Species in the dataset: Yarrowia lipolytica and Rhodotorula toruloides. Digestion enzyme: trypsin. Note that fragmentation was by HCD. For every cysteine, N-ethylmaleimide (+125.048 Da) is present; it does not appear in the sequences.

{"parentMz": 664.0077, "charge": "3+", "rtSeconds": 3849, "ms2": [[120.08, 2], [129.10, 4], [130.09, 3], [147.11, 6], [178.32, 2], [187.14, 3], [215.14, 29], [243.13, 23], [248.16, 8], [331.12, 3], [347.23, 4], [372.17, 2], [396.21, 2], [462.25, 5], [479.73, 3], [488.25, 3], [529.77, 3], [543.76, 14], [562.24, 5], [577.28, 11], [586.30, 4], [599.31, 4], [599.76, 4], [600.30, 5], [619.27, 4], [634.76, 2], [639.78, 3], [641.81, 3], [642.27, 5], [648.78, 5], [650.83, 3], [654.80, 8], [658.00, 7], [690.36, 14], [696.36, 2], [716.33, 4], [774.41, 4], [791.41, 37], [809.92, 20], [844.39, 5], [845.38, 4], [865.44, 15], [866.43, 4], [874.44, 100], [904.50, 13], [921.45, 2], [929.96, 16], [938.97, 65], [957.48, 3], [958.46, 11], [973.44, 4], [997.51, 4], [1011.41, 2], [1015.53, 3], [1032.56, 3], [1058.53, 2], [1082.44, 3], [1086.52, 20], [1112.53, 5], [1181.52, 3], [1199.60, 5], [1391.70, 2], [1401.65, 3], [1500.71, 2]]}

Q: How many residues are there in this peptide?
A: 17 amino acid residues.

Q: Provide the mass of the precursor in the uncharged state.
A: Taking the proton mass 1.00728 off the m/z and then multiplying by 3 gives 1989.001 Da.

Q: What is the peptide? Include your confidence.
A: IEEARPFDQLTIDDVTK (very strong, 99%)

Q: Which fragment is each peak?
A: 120.08 imm F | 129.10 y1-H2O | 130.09 y1-NH3 | 147.11 y1 | 215.14 a2 | 243.13 b2 | 248.16 y2 | 347.23 y3 | 372.17 b3 | 396.21 y7²⁺ | 462.25 y4 | 479.73 b8²⁺ | 543.76 b9²⁺ | 577.28 y5 | 599.31 b5 | 600.30 b10²⁺ | 650.83 b11²⁺ | 658.00 parent-H2O³⁺ | 690.36 y6 | 774.41 y13²⁺ | 791.41 y7 | 809.92 y14²⁺ | 865.44 y15-H2O²⁺ | 874.44 y15²⁺ | 904.50 y8 | 929.96 y16-H2O²⁺ | 938.97 y16²⁺ | 958.46 b8 | 1015.53 y9-NH3 | 1032.56 y9 | 1086.52 b9 | 1199.60 b10 | 1391.70 y12

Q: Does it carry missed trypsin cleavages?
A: The peptide contains none.

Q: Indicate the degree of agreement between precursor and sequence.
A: Calculation gives m/z 664.0091, hence an error of -2.1 ppm.